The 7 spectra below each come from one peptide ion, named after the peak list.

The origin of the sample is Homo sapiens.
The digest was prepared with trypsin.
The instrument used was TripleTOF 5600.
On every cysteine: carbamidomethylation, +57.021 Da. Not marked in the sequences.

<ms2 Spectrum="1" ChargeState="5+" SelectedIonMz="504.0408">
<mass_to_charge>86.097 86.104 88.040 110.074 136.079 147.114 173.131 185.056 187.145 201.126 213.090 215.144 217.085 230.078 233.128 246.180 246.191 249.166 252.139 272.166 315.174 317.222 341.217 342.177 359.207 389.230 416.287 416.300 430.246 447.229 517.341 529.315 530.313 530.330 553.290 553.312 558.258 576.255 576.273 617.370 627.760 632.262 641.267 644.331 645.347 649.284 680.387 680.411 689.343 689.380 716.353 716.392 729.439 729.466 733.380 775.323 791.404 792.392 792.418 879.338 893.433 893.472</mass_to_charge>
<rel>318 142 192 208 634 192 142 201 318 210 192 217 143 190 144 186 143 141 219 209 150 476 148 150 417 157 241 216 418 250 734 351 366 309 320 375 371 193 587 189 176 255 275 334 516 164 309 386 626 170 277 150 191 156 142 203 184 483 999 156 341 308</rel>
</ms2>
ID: DNGDGTHTVHYTPATDGPYTVAVK - 90%
Elemental formula: C109H162N30O39; Source protein: Filamin-C (FLNC, Q14315); Organism: Homo sapiens
Fragment ions: [(147.114, "y1"), (246.180, "y2"), (317.222, "y3"), (416.287, "y4"), (517.341, "y5"), (680.387, "y6"), (389.230, "y7++"), (230.078, "b2"), (641.267, "b12-NH3++"), (775.323, "b15-H2O++"), (88.040, "a1"), (110.074, "immonium H")]

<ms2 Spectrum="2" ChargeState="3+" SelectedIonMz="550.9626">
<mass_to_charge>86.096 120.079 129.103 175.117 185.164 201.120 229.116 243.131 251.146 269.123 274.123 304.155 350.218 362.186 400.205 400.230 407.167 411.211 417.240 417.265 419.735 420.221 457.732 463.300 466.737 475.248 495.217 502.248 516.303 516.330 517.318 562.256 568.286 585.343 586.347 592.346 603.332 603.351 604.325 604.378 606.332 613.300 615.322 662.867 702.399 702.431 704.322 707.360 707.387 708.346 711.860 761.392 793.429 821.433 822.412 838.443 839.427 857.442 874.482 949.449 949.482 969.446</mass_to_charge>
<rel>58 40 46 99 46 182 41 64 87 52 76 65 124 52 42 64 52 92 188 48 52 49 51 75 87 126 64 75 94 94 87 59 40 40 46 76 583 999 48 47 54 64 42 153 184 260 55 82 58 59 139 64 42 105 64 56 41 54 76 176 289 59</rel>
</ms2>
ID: VLHLEDNQVSVIER - 99%
Elemental formula: C71H119N21O24; Source protein: Slit homolog 3 protein (SLIT3, O75094); Organism: Homo sapiens
Fragment ions: [(175.117, "y1"), (304.155, "y2"), (417.240, "y3"), (603.351, "y5"), (350.218, "b3"), (463.300, "b4"), (592.346, "b5"), (707.360, "b6"), (411.211, "b7++"), (949.482, "b8"), (475.248, "b8++"), (568.286, "b10++"), (585.343, "y5-H2O"), (185.164, "a2"), (495.217, "internal-HLED"), (86.096, "immonium L/I")]

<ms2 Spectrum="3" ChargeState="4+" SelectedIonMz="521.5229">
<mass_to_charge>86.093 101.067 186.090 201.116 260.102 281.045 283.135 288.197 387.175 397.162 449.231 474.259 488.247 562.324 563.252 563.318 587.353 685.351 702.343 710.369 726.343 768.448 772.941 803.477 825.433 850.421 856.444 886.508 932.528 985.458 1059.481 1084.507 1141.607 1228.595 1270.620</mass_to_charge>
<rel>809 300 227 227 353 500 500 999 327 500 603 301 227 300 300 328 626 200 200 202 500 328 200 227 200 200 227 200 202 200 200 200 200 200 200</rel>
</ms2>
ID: GPGKQEEVCVIDALLADIR - 90%
Elemental formula: C89H151N25O30S; Source protein: Inverted formin-2 (INF2, Q27J81); Organism: Homo sapiens
Fragment ions: [(474.259, "y4"), (587.353, "y5"), (886.508, "y8"), (726.343, "b7"), (985.458, "b9"), (1084.507, "b10")]

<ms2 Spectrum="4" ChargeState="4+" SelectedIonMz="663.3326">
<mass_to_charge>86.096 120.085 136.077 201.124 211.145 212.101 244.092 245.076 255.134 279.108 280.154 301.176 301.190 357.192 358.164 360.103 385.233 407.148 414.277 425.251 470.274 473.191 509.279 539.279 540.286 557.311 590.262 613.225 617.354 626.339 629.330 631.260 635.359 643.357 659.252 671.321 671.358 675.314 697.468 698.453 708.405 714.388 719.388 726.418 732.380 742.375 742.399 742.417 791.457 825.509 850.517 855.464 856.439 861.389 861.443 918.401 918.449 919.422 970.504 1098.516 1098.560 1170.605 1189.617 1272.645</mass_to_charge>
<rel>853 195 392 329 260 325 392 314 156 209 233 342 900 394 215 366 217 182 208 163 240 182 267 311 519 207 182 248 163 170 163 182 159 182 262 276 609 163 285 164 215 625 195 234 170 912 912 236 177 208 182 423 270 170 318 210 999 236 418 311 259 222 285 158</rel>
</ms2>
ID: RAEISNAIDQYVTGTIGEDEDLIK - 99%
Elemental formula: C113H184N30O43; Source protein: Bifunctional purine biosynthesis protein ATIC (ATIC, P31939); Organism: Homo sapiens
Fragment ions: [(617.354, "y5"), (732.380, "y6"), (918.449, "y8"), (1189.617, "y11"), (357.192, "b3"), (470.274, "b4"), (557.311, "b5"), (671.358, "b6"), (742.375, "b7"), (855.464, "b8"), (970.504, "b9"), (1098.560, "b10"), (1272.645, "y12-H2O"), (540.286, "b5-NH3"), (643.357, "a6"), (358.164, "internal-EDL"), (360.103, "internal-DED"), (473.191, "internal-DEDL"), (86.096, "immonium L/I"), (136.077, "immonium Y")]

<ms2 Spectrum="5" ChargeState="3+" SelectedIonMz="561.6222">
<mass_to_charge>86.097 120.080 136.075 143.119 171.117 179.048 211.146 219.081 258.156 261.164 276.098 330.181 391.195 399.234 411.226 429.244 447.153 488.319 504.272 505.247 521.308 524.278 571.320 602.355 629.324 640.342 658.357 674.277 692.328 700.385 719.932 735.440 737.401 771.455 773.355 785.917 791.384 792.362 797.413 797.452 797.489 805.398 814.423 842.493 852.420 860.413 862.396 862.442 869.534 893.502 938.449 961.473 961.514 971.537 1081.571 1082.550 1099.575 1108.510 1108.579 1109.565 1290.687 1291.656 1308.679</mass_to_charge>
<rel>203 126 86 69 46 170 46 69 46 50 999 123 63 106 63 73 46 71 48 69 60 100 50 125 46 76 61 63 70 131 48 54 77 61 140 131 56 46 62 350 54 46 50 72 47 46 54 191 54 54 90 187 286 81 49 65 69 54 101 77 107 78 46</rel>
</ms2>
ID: DMEALNVLPPDVLTR - 90%
Elemental formula: C73H123N19O24S; Source protein: Cysteine--tRNA ligase, cytoplasmic (CARS1, P49589); Organism: Homo sapiens
Fragment ions: [(488.319, "y4"), (700.385, "y6"), (797.452, "y7"), (399.234, "y7++"), (447.153, "b4"), (674.277, "b6"), (773.355, "b7"), (258.156, "y2-H2O"), (893.502, "y8-NH3"), (219.081, "a2"), (86.097, "immonium L/I")]

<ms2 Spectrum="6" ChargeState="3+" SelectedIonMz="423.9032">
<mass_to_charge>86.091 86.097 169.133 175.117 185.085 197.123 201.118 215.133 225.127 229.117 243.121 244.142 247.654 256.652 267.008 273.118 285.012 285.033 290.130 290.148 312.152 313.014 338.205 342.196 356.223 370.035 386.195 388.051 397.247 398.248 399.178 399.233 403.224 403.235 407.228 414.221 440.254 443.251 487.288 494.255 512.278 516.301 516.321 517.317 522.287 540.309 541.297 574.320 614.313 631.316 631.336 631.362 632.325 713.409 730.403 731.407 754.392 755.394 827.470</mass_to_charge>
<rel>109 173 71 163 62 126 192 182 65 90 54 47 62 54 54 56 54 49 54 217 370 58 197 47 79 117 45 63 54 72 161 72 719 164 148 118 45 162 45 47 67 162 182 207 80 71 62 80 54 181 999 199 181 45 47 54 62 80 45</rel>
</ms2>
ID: EILSPVDIIDR - 99%
Elemental formula: C56H96N14O19; Source protein: Phospholipid phosphatase 3 (PLPP3, O14495); Organism: Homo sapiens
Fragment ions: [(175.117, "y1"), (290.148, "y2"), (403.235, "y3"), (516.321, "y4"), (631.336, "y5"), (730.403, "y6"), (827.470, "y7"), (356.223, "b3"), (443.251, "b4"), (540.309, "b5"), (754.392, "b7"), (273.118, "y2-NH3"), (614.313, "y5-NH3"), (225.127, "b2-H2O"), (338.205, "b3-H2O"), (522.287, "b5-H2O"), (397.247, "internal-LSPV"), (86.097, "immonium L/I")]

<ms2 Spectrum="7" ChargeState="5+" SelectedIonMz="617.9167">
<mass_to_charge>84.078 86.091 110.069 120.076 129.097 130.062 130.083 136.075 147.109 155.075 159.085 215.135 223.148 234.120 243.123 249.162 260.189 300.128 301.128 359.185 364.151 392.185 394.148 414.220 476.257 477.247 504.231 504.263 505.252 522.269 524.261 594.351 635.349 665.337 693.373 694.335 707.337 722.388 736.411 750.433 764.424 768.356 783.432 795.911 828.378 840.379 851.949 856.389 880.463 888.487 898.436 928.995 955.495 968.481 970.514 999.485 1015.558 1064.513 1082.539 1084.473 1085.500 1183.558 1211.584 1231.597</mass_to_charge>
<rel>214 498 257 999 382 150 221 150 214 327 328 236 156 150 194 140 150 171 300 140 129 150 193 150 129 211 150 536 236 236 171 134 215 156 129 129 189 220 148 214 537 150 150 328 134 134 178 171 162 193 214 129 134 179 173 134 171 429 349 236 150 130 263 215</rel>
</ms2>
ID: EAALHIFWNFPGIFGNQQQHYLDVIK - 90%
Elemental formula: C147H209N37O37; Source protein: Importin-5 (IPO5, O00410); Organism: Homo sapiens
Fragment ions: [(750.433, "y6"), (1015.558, "y8"), (693.373, "y11++"), (851.949, "y14++"), (880.463, "y15++"), (928.995, "y16++"), (522.269, "b5"), (635.349, "b6"), (968.481, "b8"), (1082.539, "b9"), (504.263, "b5-H2O"), (1064.513, "b9-H2O"), (1211.584, "b10-H2O"), (300.128, "internal-GNQ"), (392.185, "internal-YLD"), (110.069, "immonium H"), (136.075, "immonium Y")]